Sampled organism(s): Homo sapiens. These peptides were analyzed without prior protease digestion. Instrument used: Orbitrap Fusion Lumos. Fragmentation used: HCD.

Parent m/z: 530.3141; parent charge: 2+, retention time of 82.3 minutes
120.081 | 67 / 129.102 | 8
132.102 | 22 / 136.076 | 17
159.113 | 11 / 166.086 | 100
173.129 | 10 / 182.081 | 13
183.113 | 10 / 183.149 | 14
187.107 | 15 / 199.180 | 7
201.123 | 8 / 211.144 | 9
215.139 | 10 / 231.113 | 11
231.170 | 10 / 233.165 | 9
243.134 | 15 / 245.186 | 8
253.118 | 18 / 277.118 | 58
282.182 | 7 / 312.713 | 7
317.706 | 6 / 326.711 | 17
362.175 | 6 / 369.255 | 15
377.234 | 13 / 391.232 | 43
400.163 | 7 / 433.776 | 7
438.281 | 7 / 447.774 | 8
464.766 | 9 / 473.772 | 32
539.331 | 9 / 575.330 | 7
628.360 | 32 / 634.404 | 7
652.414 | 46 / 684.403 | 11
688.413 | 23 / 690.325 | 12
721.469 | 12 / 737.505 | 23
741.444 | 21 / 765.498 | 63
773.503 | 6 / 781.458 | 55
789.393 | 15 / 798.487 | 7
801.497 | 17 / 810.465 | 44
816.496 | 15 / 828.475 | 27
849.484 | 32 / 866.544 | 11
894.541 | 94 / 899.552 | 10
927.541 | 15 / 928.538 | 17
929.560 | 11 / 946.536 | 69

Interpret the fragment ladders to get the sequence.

The 2+ precursor at m/z 530.3141 corresponds to a neutral mass of 1058.614 Da.

From a start of water plus a proton (19.018), the y ions read from the C-terminal end:
y1 166.086: +147.068 = F
y(n) 849.484: +683.398 = a gap, not read here
y(n) 946.536: +97.052 = P
Between the last y ion and the whole peptide (MH+): 113.08 = L/I

From a start of one proton (1.007), the b ions read from the N-terminal end:
b2 211.144: +210.137 = possibly L/I + P
b3 282.182: +71.038 = A
b4 438.281: +156.099 = R
b6 652.414: +214.133 = possibly L/I + T
b7 765.498: +113.084 = L/I
b8 894.541: +129.043 = E
Between the last b ion and the whole peptide (MH+ - H2O): 147.07 = F

Result: LPAR<214.133>LEF, incomplete where a mass is shown. Read L as L or I.

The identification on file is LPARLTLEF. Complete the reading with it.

LT weighs 214.132, for the gap of 214.133.
Calculated mass 1058.612 Da; observed 1058.614 Da.

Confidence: 0.99
Identified fragments: {"immonium F": 120.081, "y1": 166.086, "a2": 183.149, "b2": 211.144, "internal LT": 215.139, "internal LE": 243.134, "y2-H2O": 277.118, "b3": 282.182, "b6-H2O^2": 317.706, "b6^2": 326.711, "b4": 438.281, "b8^2": 447.774, "y8-H2O^2": 464.766, "y8^2": 473.772, "internal PARLT": 539.331, "b6-H2O": 634.404, "b6": 652.414, "a7": 737.505, "b7": 765.498, "y7": 849.484, "a8": 866.544, "b8": 894.541, "y8": 946.536}